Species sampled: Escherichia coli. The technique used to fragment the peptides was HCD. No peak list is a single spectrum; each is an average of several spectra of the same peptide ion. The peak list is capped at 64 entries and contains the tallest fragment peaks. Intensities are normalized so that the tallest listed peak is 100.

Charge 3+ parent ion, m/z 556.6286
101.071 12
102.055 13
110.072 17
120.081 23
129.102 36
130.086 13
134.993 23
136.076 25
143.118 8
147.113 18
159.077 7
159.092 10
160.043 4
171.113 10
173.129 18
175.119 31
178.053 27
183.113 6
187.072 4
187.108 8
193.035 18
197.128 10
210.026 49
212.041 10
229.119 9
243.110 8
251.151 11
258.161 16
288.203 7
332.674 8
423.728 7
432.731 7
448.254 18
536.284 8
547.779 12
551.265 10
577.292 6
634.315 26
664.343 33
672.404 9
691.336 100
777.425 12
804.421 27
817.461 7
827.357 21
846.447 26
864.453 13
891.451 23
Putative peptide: LHGVEQLSLGGESSVR 99%
Mods: none
Calculated monoisotopic mass: 1666.8638 Da
Backbone bonds with an ion: 10 of 15
Peak labels: y7 691.336; b6 664.343; y1 175.119; y8 804.421; y6 634.315; b8-H2O 846.447; y9 891.451; y4 448.254; H immonium 110.072; b8 864.453; E immonium 102.055; b7 777.425; Q immonium 101.071; b2 251.151; internal LG 171.113; internal VE 229.119; internal LG-CO 143.118; b5 536.284; internal SV 187.108; b6^2 332.674; b8-H2O^2 423.728; internal GE-CO 159.077; b8^2 432.731; y5 577.292; internal GE 187.072